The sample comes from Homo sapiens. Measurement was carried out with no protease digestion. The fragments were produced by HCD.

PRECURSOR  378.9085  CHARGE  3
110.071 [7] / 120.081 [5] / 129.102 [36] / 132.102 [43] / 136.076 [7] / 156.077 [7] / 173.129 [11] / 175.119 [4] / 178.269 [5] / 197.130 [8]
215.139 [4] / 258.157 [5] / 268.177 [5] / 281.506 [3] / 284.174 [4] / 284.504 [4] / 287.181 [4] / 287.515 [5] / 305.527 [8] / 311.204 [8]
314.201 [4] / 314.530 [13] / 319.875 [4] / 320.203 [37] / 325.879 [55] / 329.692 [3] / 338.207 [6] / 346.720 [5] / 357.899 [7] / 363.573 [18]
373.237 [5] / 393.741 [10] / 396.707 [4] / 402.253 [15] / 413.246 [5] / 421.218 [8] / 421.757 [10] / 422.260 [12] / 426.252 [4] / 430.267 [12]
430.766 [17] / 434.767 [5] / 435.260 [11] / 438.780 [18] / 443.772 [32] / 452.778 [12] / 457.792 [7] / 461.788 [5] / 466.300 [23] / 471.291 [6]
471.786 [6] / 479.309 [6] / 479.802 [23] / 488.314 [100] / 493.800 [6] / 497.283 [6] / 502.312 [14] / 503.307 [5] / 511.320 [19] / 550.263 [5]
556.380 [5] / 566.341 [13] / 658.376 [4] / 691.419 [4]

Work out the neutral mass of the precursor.
The calculation (m/z − 1.00728) × 3 returns 1133.704 Da.

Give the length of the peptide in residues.
9 amino acid residues.

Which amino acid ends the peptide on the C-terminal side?
L/I = leucine or isoleucine.

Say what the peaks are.
132.102  y1
284.174  y7+++
338.207  b5++
402.253  b6++
452.778  b7++
502.312  b8++
268.177  b2-NH3
658.376  b5-NH3
329.692  b5-NH3++
393.741  b6-NH3++
443.772  b7-H2O++
493.800  b8-NH3++
373.237  p-NH3+++
120.081  imm. F

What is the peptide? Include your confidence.
KRFSRKTVL
ID confidence: high